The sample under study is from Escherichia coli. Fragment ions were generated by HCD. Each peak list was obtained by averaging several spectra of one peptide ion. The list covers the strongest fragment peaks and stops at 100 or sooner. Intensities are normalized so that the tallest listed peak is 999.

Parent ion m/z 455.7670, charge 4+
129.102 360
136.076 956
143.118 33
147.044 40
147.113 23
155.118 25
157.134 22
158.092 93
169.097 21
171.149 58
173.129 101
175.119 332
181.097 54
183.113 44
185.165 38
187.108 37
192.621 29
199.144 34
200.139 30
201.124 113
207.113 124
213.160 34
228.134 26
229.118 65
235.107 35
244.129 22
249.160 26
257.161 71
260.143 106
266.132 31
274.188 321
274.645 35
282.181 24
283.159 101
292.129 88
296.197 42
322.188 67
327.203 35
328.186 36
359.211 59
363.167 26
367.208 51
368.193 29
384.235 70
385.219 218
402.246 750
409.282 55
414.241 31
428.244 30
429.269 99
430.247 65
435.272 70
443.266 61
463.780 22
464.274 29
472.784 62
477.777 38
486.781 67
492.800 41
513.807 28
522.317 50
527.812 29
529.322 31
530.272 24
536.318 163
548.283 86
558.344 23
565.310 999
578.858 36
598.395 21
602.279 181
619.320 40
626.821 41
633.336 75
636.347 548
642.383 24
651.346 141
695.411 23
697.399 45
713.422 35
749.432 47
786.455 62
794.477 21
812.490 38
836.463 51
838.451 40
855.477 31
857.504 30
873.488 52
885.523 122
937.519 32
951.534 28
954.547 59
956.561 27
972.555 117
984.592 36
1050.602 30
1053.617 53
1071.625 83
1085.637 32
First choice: MKVAKDLVVSLAYQVR [99%]
PTMs: none
Chemical formula: C82H142N22O22S
Intensity explained: 72%
From protein: FKBP-type peptidyl-prolyl cis-trans isomerase SlyD (slyD, P0A9K9)
Protein positions: 1-16
Organism: Escherichia coli
Interpreted peaks: 565.310 is y4, 136.076 is imm Y, 402.246 is y3, 636.347 is y5, 175.119 is y1, 274.188 is y2, 385.219 is y3-17, 536.318 is b10^2, 207.113 is b4-17^2, 885.523 is b8, 201.124 is internal SL, 260.143 is b2, 173.129 is internal SL-28, 283.159 is y4^2, 158.092 is y1-17, 292.129 is internal YQ, 548.283 is y4-17, 1071.625 is b10, 257.161 is y2-17, 384.235 is y3-18, 229.118 is internal DL, 430.247 is b4, 786.455 is b7, 443.266 is b8^2, 359.211 is b3, 171.149 is internal VV-28, 1053.617 is b10-18, 836.463 is y7, 749.432 is y6, 183.113 is internal SL-18, 492.800 is b9^2, 619.320 is y5-17, 185.165 is internal LV-28, 187.108 is internal VS, 328.186 is b6-18^2, 984.592 is b9, 235.107 is internal AY, 274.645 is y4-17^2, 199.144 is internal VV, 213.160 is internal LV, 414.241 is internal VAKD, 200.139 is internal AK, 428.244 is internal AKDL, 464.274 is y12^3, 228.134 is internal QV, 363.167 is internal AYQ, 558.344 is b5, 244.129 is internal KD, 169.097 is internal VS-18